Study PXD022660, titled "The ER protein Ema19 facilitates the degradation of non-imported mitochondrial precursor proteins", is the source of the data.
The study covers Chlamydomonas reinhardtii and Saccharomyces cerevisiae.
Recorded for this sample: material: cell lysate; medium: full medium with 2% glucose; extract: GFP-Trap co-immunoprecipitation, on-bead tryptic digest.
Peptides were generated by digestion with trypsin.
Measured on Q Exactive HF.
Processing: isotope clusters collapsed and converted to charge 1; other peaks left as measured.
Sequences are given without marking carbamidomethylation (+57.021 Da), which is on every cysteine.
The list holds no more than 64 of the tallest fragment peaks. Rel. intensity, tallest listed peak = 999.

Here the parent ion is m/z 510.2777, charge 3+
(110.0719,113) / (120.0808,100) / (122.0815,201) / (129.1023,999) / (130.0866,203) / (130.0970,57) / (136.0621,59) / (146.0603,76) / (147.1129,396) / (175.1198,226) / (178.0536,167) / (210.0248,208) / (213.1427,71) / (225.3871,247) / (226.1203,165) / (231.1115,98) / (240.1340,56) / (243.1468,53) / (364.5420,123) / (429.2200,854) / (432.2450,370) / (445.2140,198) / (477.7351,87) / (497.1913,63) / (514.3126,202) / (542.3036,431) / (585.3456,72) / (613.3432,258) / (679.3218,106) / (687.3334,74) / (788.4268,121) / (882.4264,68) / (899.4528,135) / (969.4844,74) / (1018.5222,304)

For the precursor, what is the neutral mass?
1527.811 Da, i.e. (m/z − 1.00728) × 3.

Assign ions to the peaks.
129.1023  y1-H2O
130.0866  y1-NH3
147.1129  y1
243.1468  internal-NK
429.2200  b4
432.2450  y4
514.3126  a5
542.3036  b5
585.3456  a6
613.3432  b6
788.4268  y7
899.4528  y8-NH3
969.4844  b9

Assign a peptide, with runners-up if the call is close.
  RGSQIAQNNKPSTK (prob. 0.99)